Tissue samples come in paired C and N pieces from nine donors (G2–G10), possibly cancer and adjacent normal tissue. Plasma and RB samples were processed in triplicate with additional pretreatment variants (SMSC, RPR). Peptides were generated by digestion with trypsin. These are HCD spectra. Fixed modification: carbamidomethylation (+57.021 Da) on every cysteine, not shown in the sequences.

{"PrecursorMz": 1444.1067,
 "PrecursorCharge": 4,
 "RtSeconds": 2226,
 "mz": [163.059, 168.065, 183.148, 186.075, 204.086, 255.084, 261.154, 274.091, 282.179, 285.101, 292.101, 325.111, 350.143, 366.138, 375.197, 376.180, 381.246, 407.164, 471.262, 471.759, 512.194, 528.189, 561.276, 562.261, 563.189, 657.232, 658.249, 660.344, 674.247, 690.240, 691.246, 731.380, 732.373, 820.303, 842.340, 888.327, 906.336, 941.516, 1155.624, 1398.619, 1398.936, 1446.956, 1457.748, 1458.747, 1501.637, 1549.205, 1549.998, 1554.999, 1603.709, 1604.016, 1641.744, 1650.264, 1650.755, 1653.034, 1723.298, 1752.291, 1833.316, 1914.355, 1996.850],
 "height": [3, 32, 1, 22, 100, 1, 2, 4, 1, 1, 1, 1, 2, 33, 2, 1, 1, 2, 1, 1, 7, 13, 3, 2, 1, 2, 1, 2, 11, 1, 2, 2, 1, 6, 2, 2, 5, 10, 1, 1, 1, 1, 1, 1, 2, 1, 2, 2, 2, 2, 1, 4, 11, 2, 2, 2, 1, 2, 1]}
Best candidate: unassigned
Measured neutral mass: 5772.398 Da